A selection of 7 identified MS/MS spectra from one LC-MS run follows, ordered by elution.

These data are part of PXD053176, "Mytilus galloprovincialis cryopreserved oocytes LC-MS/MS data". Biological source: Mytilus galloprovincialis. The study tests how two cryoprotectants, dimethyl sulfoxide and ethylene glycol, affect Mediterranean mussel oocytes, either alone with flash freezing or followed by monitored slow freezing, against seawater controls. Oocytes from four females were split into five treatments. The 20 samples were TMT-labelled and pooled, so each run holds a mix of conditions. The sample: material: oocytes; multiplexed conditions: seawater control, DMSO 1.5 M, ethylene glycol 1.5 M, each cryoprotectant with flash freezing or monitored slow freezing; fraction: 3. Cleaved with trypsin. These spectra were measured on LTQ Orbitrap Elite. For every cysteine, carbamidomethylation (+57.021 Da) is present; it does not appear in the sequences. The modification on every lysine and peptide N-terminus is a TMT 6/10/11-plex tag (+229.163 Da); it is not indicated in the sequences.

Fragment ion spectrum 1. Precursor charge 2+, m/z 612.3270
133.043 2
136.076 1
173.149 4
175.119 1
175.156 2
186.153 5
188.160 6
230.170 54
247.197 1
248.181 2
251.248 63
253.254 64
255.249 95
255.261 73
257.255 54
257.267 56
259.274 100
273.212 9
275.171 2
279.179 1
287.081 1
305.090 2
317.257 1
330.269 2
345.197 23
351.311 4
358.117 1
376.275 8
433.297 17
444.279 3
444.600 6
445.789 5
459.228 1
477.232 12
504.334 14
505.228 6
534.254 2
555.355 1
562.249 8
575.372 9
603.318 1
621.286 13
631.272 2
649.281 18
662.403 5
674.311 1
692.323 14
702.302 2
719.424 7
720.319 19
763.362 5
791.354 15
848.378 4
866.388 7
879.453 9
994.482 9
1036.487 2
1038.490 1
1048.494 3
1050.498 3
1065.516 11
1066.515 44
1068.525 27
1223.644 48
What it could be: {"DCGSAAGK": 0.99}
Share of listed intensity explained: 32%
Protein's organism: Mytilus galloprovincialis
Residues the ladder does not order: none
Identified fragments: y1 +K (376.275); y2 +G (433.297); y3 +A (504.334); y4 +A (575.372); y5 +S (662.403); y6 +G (719.424); y7 +C (879.453); b1 +D (345.197); b2 +C (505.228); b3 +G (562.249); b4 +S (649.281); b5 +A (720.319); b6 +A (791.354); b7 +G (848.378); b4-H2O (631.272); b5-H2O (702.302); a2 (477.232); a3 (534.254); a4 (621.286); a5 (692.323); a6 (763.362); precursor-H2O 2+ (603.318); precursor (1223.644); immonium C(cam) (133.043); whole tag (230.170)

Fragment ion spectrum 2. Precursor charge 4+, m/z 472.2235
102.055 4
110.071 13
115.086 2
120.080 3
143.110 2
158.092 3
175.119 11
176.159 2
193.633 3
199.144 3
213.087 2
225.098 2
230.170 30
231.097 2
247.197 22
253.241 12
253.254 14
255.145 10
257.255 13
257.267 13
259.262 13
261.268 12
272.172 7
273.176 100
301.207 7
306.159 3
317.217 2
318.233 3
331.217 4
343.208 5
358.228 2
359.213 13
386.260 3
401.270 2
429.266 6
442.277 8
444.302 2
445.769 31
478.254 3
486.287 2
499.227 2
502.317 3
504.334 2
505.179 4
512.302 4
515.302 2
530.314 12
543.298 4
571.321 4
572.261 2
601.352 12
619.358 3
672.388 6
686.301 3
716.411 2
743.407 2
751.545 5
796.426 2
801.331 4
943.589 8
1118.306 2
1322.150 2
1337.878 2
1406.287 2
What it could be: {"M[Oxidation]TELLDHDNHEMR": 0.90}
Share of listed intensity explained: 17%
Protein's organism: Mytilus galloprovincialis
Residues the ladder does not order: M1-T2, E3-H7, H10-E11
Identified fragments: y1 +R (175.119); y2 +M (306.159); y4 +HE (572.261); y5 +N (686.301); y6 +D (801.331); b2 +M[Oxidation]T (478.254); y1-NH3 (158.092); b3-CH4SO (543.298); immonium E (102.055); immonium H (110.071); whole tag (230.170)

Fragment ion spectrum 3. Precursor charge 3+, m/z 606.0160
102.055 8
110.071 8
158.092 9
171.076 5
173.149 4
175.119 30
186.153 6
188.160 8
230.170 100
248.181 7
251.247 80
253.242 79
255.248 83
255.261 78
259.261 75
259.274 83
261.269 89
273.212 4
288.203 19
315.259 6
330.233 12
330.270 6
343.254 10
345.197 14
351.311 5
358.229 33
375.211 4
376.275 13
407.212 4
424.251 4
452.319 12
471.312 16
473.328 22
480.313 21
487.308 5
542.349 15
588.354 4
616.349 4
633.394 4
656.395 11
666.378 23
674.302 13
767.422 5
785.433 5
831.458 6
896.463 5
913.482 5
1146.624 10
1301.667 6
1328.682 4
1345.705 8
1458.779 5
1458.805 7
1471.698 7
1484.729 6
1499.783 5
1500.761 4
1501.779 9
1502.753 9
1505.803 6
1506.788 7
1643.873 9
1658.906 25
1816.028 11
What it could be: {"QLANEQEKELR": 0.99}
Share of listed intensity explained: 24%
Protein's organism: Mytilus galloprovincialis
Residues the ladder does not order: Q6-E9
Identified fragments: y1 +R (175.119); y2 +L (288.203); y10 (1458.805); b1 +Q (358.229); b2 +L (471.312); b3 +A (542.349); b4 +N (656.395); b5 +E (785.433); y1-NH3 (158.092); b5-H2O (767.422); b6-NH3 (896.463); a1 (330.233); precursor (1816.028); immonium E (102.055); whole tag (230.170)

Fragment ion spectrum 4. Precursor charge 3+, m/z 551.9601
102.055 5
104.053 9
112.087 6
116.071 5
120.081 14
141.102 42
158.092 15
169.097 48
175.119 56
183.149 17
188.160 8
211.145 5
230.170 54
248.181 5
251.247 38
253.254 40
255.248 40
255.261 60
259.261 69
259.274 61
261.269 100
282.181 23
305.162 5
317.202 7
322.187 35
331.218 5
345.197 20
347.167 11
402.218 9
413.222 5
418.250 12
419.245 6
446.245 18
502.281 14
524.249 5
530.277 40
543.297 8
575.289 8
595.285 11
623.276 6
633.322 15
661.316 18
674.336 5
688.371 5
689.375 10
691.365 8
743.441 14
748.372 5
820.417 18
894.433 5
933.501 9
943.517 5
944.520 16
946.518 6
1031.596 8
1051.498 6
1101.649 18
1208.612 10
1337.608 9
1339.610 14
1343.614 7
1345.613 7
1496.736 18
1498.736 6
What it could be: {"SEPMKFEGDR": 0.99}
Share of listed intensity explained: 20%
Protein's organism: Mytilus galloprovincialis
Residues the ladder does not order: F6-E7, G8-D9
Identified fragments: y1 +R (175.119); y3 +GD (347.167); y5 +FE (623.276); b1 +S (317.202); b2 +E (446.245); b3 +P (543.297); b4 +M (674.336); b5 +K (1031.596); y1-NH3 (158.092); a2 (418.250); immonium E (102.055); immonium M (104.053); immonium R-NH3 (112.087); immonium F (120.081); whole tag (230.170)

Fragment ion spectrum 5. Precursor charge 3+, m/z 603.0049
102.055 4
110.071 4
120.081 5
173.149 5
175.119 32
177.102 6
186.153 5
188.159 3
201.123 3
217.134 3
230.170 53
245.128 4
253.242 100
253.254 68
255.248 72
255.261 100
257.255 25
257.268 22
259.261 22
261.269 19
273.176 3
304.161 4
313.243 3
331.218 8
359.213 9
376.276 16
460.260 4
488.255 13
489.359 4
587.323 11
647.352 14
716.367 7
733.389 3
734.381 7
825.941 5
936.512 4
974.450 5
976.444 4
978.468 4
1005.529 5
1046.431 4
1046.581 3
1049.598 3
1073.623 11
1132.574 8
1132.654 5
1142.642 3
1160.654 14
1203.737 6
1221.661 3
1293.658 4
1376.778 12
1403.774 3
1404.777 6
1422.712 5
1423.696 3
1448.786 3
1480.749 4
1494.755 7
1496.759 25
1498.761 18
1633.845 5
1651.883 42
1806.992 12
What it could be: {"EEVEKSPFVER": 0.99}
Share of listed intensity explained: 27%
Protein's organism: Mytilus galloprovincialis
Residues the ladder does not order: P7-F8
Identified fragments: y1 +R (175.119); y2 +E (304.161); y5 +PFV (647.352); y6 +S (734.381); y10 (1448.786); b1 +E (359.213); b2 +E (488.255); b3 +V (587.323); b4 +E (716.367); b5 +K (1073.623); b6 +S (1160.654); b8 +PF (1404.777); b6-H2O (1142.642); a1 (331.218); a2 (460.260); a6 (1132.654); a8 (1376.778); precursor (1806.992); immonium E (102.055); immonium F (120.081); whole tag (230.170)

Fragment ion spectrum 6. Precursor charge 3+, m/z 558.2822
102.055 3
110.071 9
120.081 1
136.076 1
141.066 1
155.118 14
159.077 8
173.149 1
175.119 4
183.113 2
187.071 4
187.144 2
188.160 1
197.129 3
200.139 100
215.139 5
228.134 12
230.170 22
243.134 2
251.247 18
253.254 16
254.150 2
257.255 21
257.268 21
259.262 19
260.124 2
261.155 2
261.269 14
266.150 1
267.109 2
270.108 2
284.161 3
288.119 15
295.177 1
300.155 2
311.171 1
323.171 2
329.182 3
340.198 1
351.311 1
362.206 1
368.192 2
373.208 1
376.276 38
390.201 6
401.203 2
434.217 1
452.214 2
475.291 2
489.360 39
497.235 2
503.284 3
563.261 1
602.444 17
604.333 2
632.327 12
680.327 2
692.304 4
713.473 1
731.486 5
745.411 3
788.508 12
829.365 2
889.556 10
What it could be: {"CIELVHEEMQR": 0.90}
Share of listed intensity explained: 15%
Residues the ladder does not order: M9-Q10
Identified fragments: y1 +R (175.119); y3 +MQ (434.217); y4 +E (563.261); y5 +E (692.304); y6 +H (829.365); b1 +C (390.201); b2 +I (503.284); b3 +E (632.327); b4 +L (745.411); a1 (362.206); a2 (475.291); a3 (604.333); immonium E (102.055); immonium H (110.071); whole tag (230.170)

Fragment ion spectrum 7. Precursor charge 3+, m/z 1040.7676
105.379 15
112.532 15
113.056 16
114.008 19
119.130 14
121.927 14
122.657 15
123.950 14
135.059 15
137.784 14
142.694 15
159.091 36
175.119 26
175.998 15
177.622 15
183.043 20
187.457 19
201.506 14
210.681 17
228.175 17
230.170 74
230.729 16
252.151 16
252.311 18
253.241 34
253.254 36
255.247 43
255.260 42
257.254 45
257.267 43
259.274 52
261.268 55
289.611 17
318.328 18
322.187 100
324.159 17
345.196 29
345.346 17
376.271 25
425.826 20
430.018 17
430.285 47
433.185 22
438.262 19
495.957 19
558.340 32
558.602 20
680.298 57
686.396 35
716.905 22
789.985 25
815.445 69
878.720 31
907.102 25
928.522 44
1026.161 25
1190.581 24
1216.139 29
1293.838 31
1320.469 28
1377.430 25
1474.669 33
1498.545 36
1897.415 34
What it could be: {"LSQQELM[Oxidation]DCSWGEGNNACDGGEDFR": 0.90}
Share of listed intensity explained: 30%
Residues the ladder does not order: L1-S2, M7-D8, C9-D19, G20-D23
Identified fragments: y1 +R (175.119); y2 +F (322.187); y6 (680.298); b2 +LS (430.285); b3 +Q (558.340); b4 +Q (686.396); b5 +E (815.445); b6 +L (928.522); b8 +M[Oxidation]D (1190.581); immonium W (159.091); whole tag (230.170)